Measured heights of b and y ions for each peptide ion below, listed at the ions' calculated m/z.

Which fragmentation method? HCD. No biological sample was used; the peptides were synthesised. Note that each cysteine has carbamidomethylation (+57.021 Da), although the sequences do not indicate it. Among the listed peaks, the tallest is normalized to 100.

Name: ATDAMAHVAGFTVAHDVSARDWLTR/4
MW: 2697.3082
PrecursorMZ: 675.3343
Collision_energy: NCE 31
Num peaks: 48
173.09 35 b2
175.12 21 y1
288.12 28 b3
359.16 22 b4
452.57 35 y11 3+
476.24 18 y12 3+
490.20 6 b5
502.77 5 y8 2+
509.27 10 y13 3+
542.95 10 y14 3+
552.30 42 y9 2+
575.33 28 y4
591.97 4 y15 3+
609.81 47 y10 2+
610.98 10 y16 3+
634.66 15 y17 3+
667.68 8 y18 3+
670.33 6 b20 3+
672.32 3 b14 2+
678.34 78 y11 2+
690.36 3 y5
698.29 9 b7
713.37 42 y19 3+
713.86 87 y12 2+
737.05 22 y20 3+
763.40 40 y13 2+
780.73 13 y21 3+
797.36 15 b8
798.37 6 b16 2+
804.41 20 y22 3+
813.92 41 y14 2+
842.75 56 y23 3+
868.40 17 b9
876.43 23 y24 3+
887.46 12 y15 2+
915.97 43 y16 2+
917.50 9 y7
925.42 10 b10
951.48 100 y17 2+
1001.02 52 y18 2+
1069.55 12 y19 2+
1072.49 7 b11
1103.60 5 y9
1105.07 5 y20 2+
1155.54 10 b22 2+
1170.59 3 y21 2+
1173.54 7 b12
1343.64 3 b14

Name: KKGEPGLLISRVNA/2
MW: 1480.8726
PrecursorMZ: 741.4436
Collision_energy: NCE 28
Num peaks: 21
257.20 22 b2
314.22 3 b3
443.26 47 b4
520.32 3 y10 2+
546.30 8 y5
590.36 4 b11 2+
597.34 2 b6
639.90 3 b12 2+
659.38 9 y6
677.40 51 y13 2+
696.92 7 b13 2+
710.42 5 b7
772.47 14 y7
823.50 4 b8
885.55 3 y8
936.59 2 b9
942.57 6 y9
1039.63 100 y10
1168.67 5 y11
1225.69 41 y12
1353.78 3 y13

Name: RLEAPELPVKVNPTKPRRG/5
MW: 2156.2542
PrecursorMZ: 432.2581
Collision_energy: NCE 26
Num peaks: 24
270.19 3 b2
271.17 1 y7 3+
284.17 3 b5 2+
348.69 2 b6 2+
384.90 4 y10 3+
399.24 17 b3
406.25 3 y7 2+
417.93 5 y11 3+
450.28 100 y12 3+
463.27 7 y8 2+
470.27 37 b4
485.29 1 y4
487.97 18 y13 3+
512.80 17 y9 2+
530.99 5 y14 3+
563.34 9 y15 3+
567.32 1 b5
567.34 1 b10 2+
576.85 37 y10 2+
626.39 15 y11 2+
674.91 14 y12 2+
696.37 38 b6
731.45 1 y13 2+
809.45 2 b7

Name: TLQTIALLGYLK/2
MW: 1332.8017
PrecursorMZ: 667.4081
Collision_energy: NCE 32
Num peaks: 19
147.11 16 y1
215.14 48 b2
260.20 17 y2
343.20 25 b3
423.26 14 y3
444.25 15 b4
445.79 1 y8 2+
480.28 54 y4
557.33 2 b5
560.34 3 y10 2+
593.37 48 y5
628.37 3 b6
706.45 40 y6
741.45 1 b7
777.49 100 y7
890.57 44 y8
991.62 73 y9
1119.68 44 y10
1232.76 1 y11

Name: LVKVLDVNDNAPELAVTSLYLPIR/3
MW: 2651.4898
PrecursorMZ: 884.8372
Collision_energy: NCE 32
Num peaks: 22
175.12 25 y1
213.16 8 b2
341.25 9 b3
385.26 44 y3
440.32 11 b4
498.34 28 y4
553.41 8 b5
591.33 6 b11 2+
661.40 62 y5
704.38 11 b13 2+
767.50 10 b7
774.49 29 y6
861.52 55 y7
943.50 11 y17 2+
962.57 100 y8
996.55 8 b19 2+
1061.64 47 y9
1132.67 31 y10
1245.76 12 y11
1374.80 7 y12
1407.75 8 b13
1471.85 23 y13

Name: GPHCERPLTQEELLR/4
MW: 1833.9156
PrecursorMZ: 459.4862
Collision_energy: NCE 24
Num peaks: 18
155.08 3 b2
175.12 33 y1
201.15 6 y3 2+
288.20 69 y2
292.14 5 b3
350.17 4 b9 3+
369.16 6 b6 2+
392.86 3 b10 3+
401.29 100 y3
417.69 3 b7 2+
474.23 50 b8 2+
524.75 68 b9 2+
530.33 77 y4
588.78 60 b10 2+
653.30 47 b11 2+
659.37 45 y5
717.83 18 b12 2+
774.37 4 b13 2+

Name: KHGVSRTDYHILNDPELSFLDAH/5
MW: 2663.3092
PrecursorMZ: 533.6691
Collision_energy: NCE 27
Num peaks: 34
156.08 35 y1
162.09 1 b3 2+
227.11 16 y2
228.12 4 y4 2+
266.16 3 b2
301.65 13 y5 2+
342.14 26 y3
345.17 10 y6 2+
394.53 1 b10 3+
401.71 5 y7 2+
432.23 2 b11 3+
441.23 4 b8 2+
455.22 54 y4
469.92 3 b12 3+
507.94 6 b13 3+
514.76 2 y9 2+
540.94 9 y14 3+
546.28 100 b14 3+
578.63 24 b15 3+
591.29 12 b10 2+
602.29 40 y5
621.64 77 b16 3+
647.84 9 b11 2+
659.34 6 b17 3+
688.35 3 b18 3+
689.33 52 y6
704.38 8 b12 2+
761.40 7 b13 2+
802.41 11 y7
810.90 3 y14 2+
818.91 47 b14 2+
867.44 2 b15 2+
881.46 3 b8
931.96 21 b16 2+

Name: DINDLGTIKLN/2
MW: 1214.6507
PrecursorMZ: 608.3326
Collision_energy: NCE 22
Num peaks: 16
133.06 30 y1
229.12 35 b2
246.14 29 y2
343.16 11 b3
374.24 27 y3
458.19 36 b4
487.32 14 y4
494.28 20 y9 2+
571.27 26 b5
588.37 11 y5
645.39 100 y6
729.34 8 b7
758.48 21 y7
873.50 20 y8
987.55 39 y9
1083.60 21 b10

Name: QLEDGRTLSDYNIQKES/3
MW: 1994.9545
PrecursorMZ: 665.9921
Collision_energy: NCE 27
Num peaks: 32
106.05 21 y1
235.09 12 y2
242.15 44 b2
302.67 10 y5 2+
359.69 5 y6 2+
363.19 90 y3
371.19 10 b3
441.22 9 y7 2+
486.22 2 b4
491.25 60 y4
500.76 2 b9 2+
542.25 2 y9 2+
558.27 5 b10 2+
604.33 39 y5
639.80 3 b11 2+
649.32 3 y11 2+
696.82 15 b12 2+
718.37 41 y6
753.37 7 b13 2+
755.88 32 y13 2+
800.39 5 b7
813.39 35 y14 2+
817.39 8 b14 2+
877.91 100 y15 2+
881.44 17 y7
881.44 17 b15 2+
934.46 16 y16 2+
996.46 8 y8
1083.50 13 y9
1115.53 3 b10
1392.64 7 b12
1505.72 2 b13

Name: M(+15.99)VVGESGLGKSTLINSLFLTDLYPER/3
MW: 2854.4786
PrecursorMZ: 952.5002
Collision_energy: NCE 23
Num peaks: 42
175.12 13 y1
247.11 27 b2
346.18 38 b3
401.21 100 y3
403.20 2 b4
532.24 17 b5
564.28 52 y4
581.79 3 b12 2+
619.28 5 b6
638.33 4 b13 2+
677.36 24 y11 2+
677.36 24 y5
694.88 10 b14 2+
751.90 7 b15 2+
789.38 14 b8
792.39 39 y6
795.41 23 b16 2+
851.96 12 b17 2+
893.44 79 y7
925.49 25 b18 2+
941.50 13 y16 2+
974.50 4 b10
982.03 6 b19 2+
1005.55 4 y17 2+
1006.52 51 y8
1032.56 5 b20 2+
1034.06 9 y18 2+
1090.07 13 b21 2+
1090.60 57 y19 2+
1119.11 6 y20 2+
1146.61 16 b22 2+
1153.59 80 y9
1162.63 10 y21 2+
1228.14 10 b23 2+
1255.66 15 y23 2+
1266.67 10 y10
1275.66 13 b13
1276.67 12 b24 2+
1305.19 5 y24 2+
1353.70 12 y11
1388.75 8 b14
1467.75 9 y12